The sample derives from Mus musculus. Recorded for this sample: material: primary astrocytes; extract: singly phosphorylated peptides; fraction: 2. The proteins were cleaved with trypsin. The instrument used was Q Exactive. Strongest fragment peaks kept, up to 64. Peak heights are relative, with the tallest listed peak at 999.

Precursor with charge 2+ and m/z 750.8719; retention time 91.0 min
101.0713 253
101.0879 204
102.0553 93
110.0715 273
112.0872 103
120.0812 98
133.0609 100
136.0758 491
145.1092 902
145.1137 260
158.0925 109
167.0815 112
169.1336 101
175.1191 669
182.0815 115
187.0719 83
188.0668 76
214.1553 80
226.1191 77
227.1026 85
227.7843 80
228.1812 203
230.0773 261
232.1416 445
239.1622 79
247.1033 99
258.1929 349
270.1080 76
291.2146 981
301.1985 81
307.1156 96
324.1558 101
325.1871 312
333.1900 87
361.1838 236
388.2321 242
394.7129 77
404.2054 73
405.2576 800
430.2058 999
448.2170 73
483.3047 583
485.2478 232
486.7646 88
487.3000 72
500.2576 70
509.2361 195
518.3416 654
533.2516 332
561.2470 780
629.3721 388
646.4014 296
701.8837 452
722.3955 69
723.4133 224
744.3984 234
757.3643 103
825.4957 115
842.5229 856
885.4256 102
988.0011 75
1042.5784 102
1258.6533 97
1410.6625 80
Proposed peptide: (itraq4)-SES(ph)MPVQLNK(itraq4) (near certain)
Elemental formula: C55[13C]6H106N15[15N]2O22PS | Calculated mass: 1499.7299 Da | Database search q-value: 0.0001 | Protein's organism: Mus musculus
Annotated peaks: {"101.07": "immonium Q", "102.06": "immonium E", "145.11": "cleaved tag", "232.14": "b1", "291.21": "y1", "325.19": "internal-PVQ", "333.19": "a2", "361.18": "b2", "388.23": "y2-NH3", "405.26": "y2", "430.21": "b3-H3PO4", "518.34": "y3", "561.25": "b4-H3PO4", "629.37": "y4-NH3", "646.40": "y4", "701.88": "parent-H3PO4^2", "757.36": "b6-H3PO4", "825.50": "y6-NH3", "842.52": "y6", "885.43": "b7-H3PO4", "1042.58": "y8-H3PO4"}